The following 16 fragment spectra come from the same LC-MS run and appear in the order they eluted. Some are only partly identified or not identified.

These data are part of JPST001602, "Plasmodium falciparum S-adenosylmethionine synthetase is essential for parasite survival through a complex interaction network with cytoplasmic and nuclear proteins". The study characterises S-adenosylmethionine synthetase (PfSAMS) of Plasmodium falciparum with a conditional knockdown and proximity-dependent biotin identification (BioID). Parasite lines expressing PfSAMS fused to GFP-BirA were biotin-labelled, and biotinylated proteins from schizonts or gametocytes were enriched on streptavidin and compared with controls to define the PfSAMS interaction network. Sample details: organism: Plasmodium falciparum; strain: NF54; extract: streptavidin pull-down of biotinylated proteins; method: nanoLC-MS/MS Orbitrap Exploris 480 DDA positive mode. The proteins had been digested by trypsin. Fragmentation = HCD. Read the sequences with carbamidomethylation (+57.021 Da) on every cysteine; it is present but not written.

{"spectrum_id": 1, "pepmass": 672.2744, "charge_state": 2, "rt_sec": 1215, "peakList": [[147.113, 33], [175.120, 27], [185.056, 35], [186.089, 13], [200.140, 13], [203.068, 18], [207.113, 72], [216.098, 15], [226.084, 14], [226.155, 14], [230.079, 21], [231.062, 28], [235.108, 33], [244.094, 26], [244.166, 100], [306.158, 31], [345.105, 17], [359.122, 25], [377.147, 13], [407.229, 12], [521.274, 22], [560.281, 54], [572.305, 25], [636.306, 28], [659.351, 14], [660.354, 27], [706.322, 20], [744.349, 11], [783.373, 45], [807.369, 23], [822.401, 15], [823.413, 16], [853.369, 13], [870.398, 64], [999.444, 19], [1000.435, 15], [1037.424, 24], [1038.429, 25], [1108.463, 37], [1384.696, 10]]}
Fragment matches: 147.11 = y1 +K, 244.17 = y2 +P, 407.23 = y3 +Y, 521.27 = y4 +N, 636.31 = y5 +D, 783.37 = y6 +F, 870.40 = y7 +S, 999.44 = y8 +E, 231.06 = b2 +DD, 345.11 = b3 +N, 226.16 = y2-H2O, 853.37 = y7-NH3, 203.07 = a2, 359.12 = internal DNE, 377.15 = internal FDN
Possible peptides:
1) DDNESFDNYPK, probability 99%
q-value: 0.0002
Probably mixed in: AYADDTGVEDMR, 2+, precursor 671.79. Ions: 175.12 = y1, 235.11 = b2, 306.16 = y2, 706.32 = y6, 807.37 = y7, 1037.42 = y9, 1108.46 = y10

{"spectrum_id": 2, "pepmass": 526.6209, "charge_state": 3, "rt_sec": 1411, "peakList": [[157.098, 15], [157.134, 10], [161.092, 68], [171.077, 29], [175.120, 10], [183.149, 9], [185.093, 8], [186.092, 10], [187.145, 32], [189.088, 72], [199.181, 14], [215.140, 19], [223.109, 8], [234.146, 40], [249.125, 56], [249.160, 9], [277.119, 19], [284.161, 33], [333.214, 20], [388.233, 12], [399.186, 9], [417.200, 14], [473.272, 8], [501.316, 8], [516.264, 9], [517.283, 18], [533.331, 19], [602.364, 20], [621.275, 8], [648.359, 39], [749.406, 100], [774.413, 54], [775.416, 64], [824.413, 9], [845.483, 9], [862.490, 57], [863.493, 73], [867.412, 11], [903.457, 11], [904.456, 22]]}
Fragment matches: 185.09 = b2 +SP, 157.10 = a2
Possible peptides:
1) SPLYIELKDEDKK, probability 60%
Probably mixed in: STLTDSLVSK, 2+, precursor 525.79. Ions: 189.09 = b2, 234.15 = y2, 333.21 = y3, 533.33 = y5, 648.36 = y6, 749.41 = y7, 862.49 = y8, 904.46 = b9

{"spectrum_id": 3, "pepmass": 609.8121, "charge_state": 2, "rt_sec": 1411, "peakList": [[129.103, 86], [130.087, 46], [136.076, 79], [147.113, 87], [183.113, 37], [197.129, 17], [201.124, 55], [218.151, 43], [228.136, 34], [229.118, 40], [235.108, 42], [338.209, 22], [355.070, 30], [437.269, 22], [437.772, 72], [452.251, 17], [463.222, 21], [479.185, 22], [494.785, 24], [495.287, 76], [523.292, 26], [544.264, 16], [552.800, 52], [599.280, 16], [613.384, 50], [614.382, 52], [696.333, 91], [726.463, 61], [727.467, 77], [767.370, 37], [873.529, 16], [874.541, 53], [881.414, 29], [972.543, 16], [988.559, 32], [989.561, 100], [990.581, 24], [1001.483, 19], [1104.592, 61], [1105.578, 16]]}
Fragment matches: 147.11 = y1 +K, 218.15 = y2 +A, 599.28 = y5 +HED, 696.33 = y6 +P, 767.37 = y7 +A, 881.41 = y8 +N, 338.21 = b3 +[-17.0265]-QLL, 452.25 = b4 +N, 523.29 = b5 +A, 129.10 = y1-H2O, 130.09 = y1-NH3, 201.12 = y2-NH3, 197.13 = a2
Possible peptides:
1) [-17.0265]-QLLNAPHEDAK, probability 99%
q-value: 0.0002

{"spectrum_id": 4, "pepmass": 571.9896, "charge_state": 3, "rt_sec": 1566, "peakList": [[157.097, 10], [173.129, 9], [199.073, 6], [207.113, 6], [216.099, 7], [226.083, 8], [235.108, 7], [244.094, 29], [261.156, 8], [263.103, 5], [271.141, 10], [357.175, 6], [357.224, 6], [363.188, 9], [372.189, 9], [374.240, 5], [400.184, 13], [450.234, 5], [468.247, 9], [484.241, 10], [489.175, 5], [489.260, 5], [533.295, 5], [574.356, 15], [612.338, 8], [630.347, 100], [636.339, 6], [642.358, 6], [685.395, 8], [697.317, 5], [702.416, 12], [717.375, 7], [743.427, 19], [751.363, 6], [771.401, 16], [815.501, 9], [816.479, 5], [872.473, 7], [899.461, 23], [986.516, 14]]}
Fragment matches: 374.24 = y3 +NLK, 574.36 = y5 +SL, 702.42 = y6 +Q, 815.50 = y7 +L, 357.22 = b3 +SLR, 642.36 = b6 +PTS, 771.40 = b7 +E, 899.46 = b8 +Q, 450.23 = b8^2, 685.40 = y6-NH3, 173.13 = a2
Possible peptides:
1) SLRPTSEQLQSLNLK, probability 99%
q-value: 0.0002
Probably mixed in: GVNEIPGLTDK, 2+, precursor 571.81. Ions: 157.10 = b2, 271.14 = b3, 363.19 = y3, 400.18 = b4, 533.30 = y5, 630.35 = y6, 743.43 = y7, 872.47 = y8, 986.52 = y9

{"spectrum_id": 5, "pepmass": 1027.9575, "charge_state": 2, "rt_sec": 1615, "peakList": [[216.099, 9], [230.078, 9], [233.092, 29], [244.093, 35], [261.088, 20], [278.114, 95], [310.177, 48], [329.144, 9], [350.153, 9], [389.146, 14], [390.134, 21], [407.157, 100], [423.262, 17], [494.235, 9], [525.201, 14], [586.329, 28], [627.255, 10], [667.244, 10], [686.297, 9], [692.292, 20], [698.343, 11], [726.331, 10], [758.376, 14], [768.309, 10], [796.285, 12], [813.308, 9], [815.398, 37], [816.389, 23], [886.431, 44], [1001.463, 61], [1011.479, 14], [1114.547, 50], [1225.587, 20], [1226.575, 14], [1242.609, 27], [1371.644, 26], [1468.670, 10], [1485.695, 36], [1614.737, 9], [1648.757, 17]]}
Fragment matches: 310.18 = y2 +YK, 423.26 = y3 +I, 586.33 = y4 +Y, 758.38 = y6 +GD, 815.40 = y7 +G, 886.43 = y8 +A, 1001.46 = y9 +D, 1114.55 = y10 +L, 1242.61 = y11 +Q, 1371.64 = y12 +E, 1485.70 = y13 +N, 1648.76 = y14 +Y, 278.11 = b2 +YN, 407.16 = b3 +E, 813.31 = b6 +YNE, 1225.59 = y11-NH3, 1468.67 = y13-NH3, 261.09 = b2-NH3, 389.15 = b3-H2O, 390.13 = b3-NH3, 667.24 = b5-NH3, 796.29 = b6-NH3, 216.10 = internal NE-CO, 230.08 = internal GGD, 244.09 = internal NE
Possible peptides:
1) YNEYNEQLDAGGDYIYK, probability 99%
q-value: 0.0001

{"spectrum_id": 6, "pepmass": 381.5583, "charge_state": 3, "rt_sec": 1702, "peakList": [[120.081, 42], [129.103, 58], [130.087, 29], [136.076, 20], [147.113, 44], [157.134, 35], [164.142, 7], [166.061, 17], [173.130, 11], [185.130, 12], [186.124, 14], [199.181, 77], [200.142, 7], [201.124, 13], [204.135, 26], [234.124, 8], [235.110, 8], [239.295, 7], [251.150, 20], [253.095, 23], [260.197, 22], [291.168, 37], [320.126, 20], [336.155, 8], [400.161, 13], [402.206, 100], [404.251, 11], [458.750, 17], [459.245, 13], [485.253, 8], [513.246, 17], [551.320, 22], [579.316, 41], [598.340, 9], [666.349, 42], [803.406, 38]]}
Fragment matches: 147.11 = y1 +K, 204.14 = y2 +G, 291.17 = y3 +S, 404.25 = y4 +I, 551.32 = y5 +F, 666.35 = y6 +D, 803.41 = y7 +H, 402.21 = y7^2, 458.75 = y8^2 +I, 129.10 = y1-H2O, 130.09 = y1-NH3, 186.12 = y2-H2O, 199.18 = a2, 173.13 = internal IS-CO, 201.12 = internal IS, 251.15 = internal IH, 253.10 = internal HD, 400.16 = internal HDF, 513.25 = internal IHDF, 120.08 = F immonium
Possible peptides:
1) IIIHDFISGK, probability 99%
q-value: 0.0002

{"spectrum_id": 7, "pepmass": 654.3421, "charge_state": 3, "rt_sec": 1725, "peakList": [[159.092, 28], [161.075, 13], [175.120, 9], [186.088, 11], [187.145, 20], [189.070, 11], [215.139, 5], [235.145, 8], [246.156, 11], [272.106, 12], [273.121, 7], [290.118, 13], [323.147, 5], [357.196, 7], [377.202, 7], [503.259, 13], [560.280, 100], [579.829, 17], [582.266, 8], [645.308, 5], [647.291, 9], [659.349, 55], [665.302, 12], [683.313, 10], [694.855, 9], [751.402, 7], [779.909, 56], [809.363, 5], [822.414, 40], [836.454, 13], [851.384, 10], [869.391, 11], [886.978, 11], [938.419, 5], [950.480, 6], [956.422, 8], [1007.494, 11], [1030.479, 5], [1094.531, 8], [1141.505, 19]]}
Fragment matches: 377.20 = y3 +TEK, 579.83 = y10^2, 694.86 = y12^2 +DD, 751.40 = y13^2 +I, 779.91 = y14^2 +G, 836.45 = y15^2 +I, 886.98 = y16^2 +T, 189.07 = b2 +GM, 290.12 = b3 +T, 272.11 = b3-H2O, 161.08 = a2
Possible peptides:
1) GMTIGIDDVRPSQTLTEK, probability 90%
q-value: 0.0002
Probably mixed in: NAHSATTWSGQYVGGAEAR, 3+, precursor 654.98. Ions: 175.12 = y1, 186.09 = b2, 246.16 = y2, 323.15 = b3, 503.26 = y5, 560.28 = y6, 582.27 = b6, 659.35 = y7, 683.31 = b7, 822.41 = y8, 869.39 = b8, 956.42 = b9, 1007.49 = y10, 1094.53 = y11, 1141.51 = b11

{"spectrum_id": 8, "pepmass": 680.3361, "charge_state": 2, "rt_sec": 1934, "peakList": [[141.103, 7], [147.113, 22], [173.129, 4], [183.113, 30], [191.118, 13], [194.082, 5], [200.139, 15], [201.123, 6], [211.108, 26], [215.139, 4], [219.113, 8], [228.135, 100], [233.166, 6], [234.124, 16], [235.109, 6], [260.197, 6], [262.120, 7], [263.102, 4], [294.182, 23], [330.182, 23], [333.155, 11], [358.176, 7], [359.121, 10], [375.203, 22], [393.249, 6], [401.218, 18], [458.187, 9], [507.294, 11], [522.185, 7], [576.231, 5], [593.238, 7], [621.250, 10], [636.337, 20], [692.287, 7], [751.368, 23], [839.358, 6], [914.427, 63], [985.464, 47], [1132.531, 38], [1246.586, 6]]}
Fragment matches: 147.11 = y1 +K, 294.18 = y2 +F, 393.25 = y3 +V, 507.29 = y4 +N, 636.34 = y5 +E, 751.37 = y6 +D, 914.43 = y7 +Y, 985.46 = y8 +A, 1132.53 = y9 +F, 1246.59 = y10 +N, 228.14 = b2 +LN, 375.20 = b3 +F, 211.11 = b2-NH3, 358.18 = b3-NH3, 200.14 = a2, 191.12 = internal FA-CO, 219.11 = internal FA, 234.12 = internal NF-CO, 235.11 = internal AY, 262.12 = internal NF, 333.16 = internal NFA, 359.12 = internal DEN, 458.19 = internal DENV, 522.19 = internal YDEN
Possible peptides:
1) LNFAYDENVFK, probability 99%
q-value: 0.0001

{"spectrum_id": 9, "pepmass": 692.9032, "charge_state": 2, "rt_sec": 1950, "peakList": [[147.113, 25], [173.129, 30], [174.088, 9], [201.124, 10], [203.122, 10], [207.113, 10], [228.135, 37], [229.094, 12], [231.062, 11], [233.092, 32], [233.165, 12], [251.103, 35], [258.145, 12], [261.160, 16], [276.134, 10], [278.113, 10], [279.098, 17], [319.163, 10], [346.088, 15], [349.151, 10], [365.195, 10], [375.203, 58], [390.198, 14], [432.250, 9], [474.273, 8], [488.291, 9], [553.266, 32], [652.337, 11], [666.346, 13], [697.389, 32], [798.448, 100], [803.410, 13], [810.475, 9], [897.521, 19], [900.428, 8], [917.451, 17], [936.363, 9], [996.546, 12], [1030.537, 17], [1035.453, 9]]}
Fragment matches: 147.11 = y1 +K, 798.45 = y8, 897.52 = y9 +V, 228.14 = b2 +IN, 375.20 = b3 +F, 488.29 = b4 +L, 474.27 = internal NFLV
Possible peptides:
1) INFLVPGNQGVVK, probability 90%
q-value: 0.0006
Probably mixed in: YDDDYNNFLNHLYNEK, 3+, precursor 692.97. Ions: 279.10 = b2, 390.20 = y3, 553.27 = y4, 666.35 = y5, 803.41 = y6, 917.45 = y7, 1030.54 = y8

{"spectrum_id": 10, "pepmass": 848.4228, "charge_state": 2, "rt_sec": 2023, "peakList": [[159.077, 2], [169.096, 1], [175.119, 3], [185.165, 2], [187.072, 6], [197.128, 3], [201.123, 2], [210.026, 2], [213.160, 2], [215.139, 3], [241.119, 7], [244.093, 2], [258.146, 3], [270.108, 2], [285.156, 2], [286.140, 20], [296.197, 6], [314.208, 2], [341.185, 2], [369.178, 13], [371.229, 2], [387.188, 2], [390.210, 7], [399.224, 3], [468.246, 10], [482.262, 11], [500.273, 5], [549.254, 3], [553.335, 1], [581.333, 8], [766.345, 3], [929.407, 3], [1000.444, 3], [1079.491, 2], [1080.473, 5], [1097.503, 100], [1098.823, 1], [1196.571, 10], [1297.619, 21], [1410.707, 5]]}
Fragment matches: 1097.50 = y9, 549.25 = y9^2, 1196.57 = y10 +V, 1297.62 = y11 +T, 399.22 = b4, 500.27 = b5 +T, 1079.49 = y9-H2O, 1080.47 = y9-NH3, 482.26 = b5-H2O, 581.33 = b6-H2O, 371.23 = a4, 185.17 = internal VL-CO, 201.12 = internal TV, 213.16 = internal VL, 296.20 = internal TVL-H2O, 314.21 = internal TVL
Possible peptides:
1) VVAETVLYDESDDIK, probability 60%

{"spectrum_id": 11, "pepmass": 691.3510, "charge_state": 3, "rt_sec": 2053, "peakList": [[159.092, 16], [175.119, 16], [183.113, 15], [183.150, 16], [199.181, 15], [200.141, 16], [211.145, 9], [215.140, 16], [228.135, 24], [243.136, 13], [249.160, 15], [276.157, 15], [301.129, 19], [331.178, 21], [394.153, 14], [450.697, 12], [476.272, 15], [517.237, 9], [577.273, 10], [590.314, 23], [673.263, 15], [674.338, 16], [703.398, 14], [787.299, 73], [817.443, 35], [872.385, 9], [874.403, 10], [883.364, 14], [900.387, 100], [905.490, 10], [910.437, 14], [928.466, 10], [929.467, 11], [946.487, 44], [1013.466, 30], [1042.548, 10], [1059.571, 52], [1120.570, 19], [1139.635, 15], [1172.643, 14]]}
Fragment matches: 276.16 = y2 +EK, 476.27 = y4 +SL, 590.31 = y5 +N, 703.40 = y6 +L, 817.44 = y7 +N, 946.49 = y8 +E, 1059.57 = y9 +L, 1172.64 = y10 +L, 301.13 = b2 +YH, 673.26 = b5 +ENE, 787.30 = b6 +N, 394.15 = b6^2, 900.39 = b7 +I, 450.70 = b7^2, 1013.47 = b8 +L, 928.47 = y8-H2O, 929.47 = y8-NH3, 1042.55 = y9-NH3, 883.36 = b7-NH3, 872.39 = a7, 200.14 = internal NI-CO, 215.14 = internal LE-CO, 228.14 = internal NI, 243.14 = internal LE
Possible peptides:
1) YHENENILLENLNSLEK, probability 99%
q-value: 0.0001

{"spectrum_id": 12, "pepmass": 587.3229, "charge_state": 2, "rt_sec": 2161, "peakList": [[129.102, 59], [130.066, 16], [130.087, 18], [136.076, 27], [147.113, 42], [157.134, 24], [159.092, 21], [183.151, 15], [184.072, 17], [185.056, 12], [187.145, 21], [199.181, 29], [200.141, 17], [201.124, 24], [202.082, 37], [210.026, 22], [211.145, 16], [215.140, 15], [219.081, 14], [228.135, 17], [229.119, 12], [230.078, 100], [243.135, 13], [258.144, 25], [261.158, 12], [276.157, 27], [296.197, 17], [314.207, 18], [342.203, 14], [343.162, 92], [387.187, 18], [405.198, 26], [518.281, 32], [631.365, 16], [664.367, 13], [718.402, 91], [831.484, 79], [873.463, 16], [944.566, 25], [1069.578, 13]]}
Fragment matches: 147.11 = y1 +K, 276.16 = y2 +E, 405.20 = y3 +E, 518.28 = y4 +I, 631.37 = y5 +I, 718.40 = y6 +S, 831.48 = y7 +L, 944.57 = y8 +L, 230.08 = b2 +ND, 343.16 = b3 +L, 129.10 = y1-H2O, 130.09 = y1-NH3, 258.14 = y2-H2O, 387.19 = y3-H2O, 202.08 = a2, 201.12 = internal LS, 215.14 = internal IE-CO, 229.12 = internal DL, 243.14 = internal IE, 296.20 = internal LLS-H2O, 314.21 = internal LLS, 342.20 = internal DLL
Possible peptides:
1) NDLLSIIEEK, probability 99%
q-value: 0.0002

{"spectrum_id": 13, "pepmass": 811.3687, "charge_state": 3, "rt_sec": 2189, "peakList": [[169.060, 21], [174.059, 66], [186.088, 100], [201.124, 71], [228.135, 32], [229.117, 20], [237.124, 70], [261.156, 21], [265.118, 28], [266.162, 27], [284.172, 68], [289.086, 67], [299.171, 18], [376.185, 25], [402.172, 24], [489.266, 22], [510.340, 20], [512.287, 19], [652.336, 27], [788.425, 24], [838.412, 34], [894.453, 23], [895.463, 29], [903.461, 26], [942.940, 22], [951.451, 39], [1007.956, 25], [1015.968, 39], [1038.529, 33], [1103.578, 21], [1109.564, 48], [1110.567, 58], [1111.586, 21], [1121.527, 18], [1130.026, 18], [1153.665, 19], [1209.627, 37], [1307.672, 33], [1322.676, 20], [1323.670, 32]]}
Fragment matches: 284.17 = y2 +HK, 510.34 = y4 +LL, 788.43 = y6 +YD, 903.46 = y7 +D, 1103.58 = y9 +SL, 1307.67 = y11 +GF, 951.45 = y16^2, 1015.97 = y17^2 +E, 1130.03 = y19^2 +DL, 174.06 = b1 +[+42.0106]-M, 289.09 = b2 +D, 402.17 = b3 +L, 266.16 = y2-H2O, 942.94 = y16-NH3^2, 1121.53 = y19-NH3^2
Possible peptides:
1) [+42.0106]-MDLENDNNHGFSLDYDLLHK, probability 99%
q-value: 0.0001
Probably mixed in: ANINVASIWYLDNK, 2+, precursor 810.93. Ions: 186.09 = b2, 261.16 = y2, 299.17 = b3, 376.19 = y3, 489.27 = y4, 512.29 = b5, 652.34 = y5, 838.41 = y6, 1038.53 = y8, 1109.56 = y9, 1322.68 = y11

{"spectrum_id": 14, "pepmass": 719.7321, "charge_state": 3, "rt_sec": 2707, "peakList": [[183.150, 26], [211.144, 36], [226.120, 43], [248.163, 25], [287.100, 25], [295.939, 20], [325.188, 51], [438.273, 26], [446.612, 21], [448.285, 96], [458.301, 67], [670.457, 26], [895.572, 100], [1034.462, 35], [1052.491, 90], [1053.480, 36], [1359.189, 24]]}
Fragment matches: 248.16 = y2 +TK, 458.30 = y4 +PL, 670.46 = y6 +VL, 895.57 = y8 +PQ, 448.29 = y8^2, 1052.49 = b8, 183.15 = internal LP-CO, 211.14 = internal LP, 226.12 = internal PQ, 325.19 = internal PQV, 438.27 = internal IPQV
Possible peptides:
1) ENYFHTFLPIPQVLPLTK, probability 90%
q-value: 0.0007

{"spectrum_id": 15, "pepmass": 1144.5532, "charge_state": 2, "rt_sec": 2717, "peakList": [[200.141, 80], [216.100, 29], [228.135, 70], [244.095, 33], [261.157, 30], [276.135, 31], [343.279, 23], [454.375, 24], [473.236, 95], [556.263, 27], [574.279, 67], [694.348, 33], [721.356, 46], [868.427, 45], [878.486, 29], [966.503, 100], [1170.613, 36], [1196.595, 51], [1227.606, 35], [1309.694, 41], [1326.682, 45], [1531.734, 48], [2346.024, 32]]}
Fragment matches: 261.16 = y2 +NK, 473.24 = y4 +PD, 574.28 = y5 +T, 721.36 = y6 +F, 868.43 = y7 +F, 1196.60 = y10 +TNL, 1309.69 = y11 +I, 228.14 = b2 +NI, 556.26 = b5-H2O, 200.14 = a2, 216.10 = internal TN, 244.10 = internal NE
Possible peptides:
1) NIMTNEEFITNLFFTPDNK, probability 90%
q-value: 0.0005

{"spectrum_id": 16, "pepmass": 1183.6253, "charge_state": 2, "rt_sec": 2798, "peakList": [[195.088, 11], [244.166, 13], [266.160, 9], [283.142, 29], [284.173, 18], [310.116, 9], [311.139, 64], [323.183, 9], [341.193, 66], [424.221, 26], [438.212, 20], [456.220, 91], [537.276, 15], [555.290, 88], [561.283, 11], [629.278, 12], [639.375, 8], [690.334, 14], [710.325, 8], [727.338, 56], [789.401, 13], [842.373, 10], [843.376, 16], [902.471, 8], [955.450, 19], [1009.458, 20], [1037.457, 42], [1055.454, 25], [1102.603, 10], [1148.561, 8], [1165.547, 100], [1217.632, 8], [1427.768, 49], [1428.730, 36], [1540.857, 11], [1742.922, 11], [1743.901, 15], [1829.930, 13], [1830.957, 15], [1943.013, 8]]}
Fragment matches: 244.17 = y2 +PK, 561.28 = y5 +DTT, 690.33 = y6 +E, 789.40 = y7 +V, 902.47 = y8 +L, 1102.60 = y10 +SL, 1217.63 = y11 +D, 1427.77 = y13 +PL, 1540.86 = y14 +L, 1742.92 = y16 +DS, 1829.93 = y17 +S, 1943.01 = y18 +L, 311.14 = b2 +YF, 424.22 = b3 +I, 283.14 = a2, 639.38 = internal PLDSLL
Possible peptides:
1) YFILSDSLPLDSLLVEDTTPK, probability 99%
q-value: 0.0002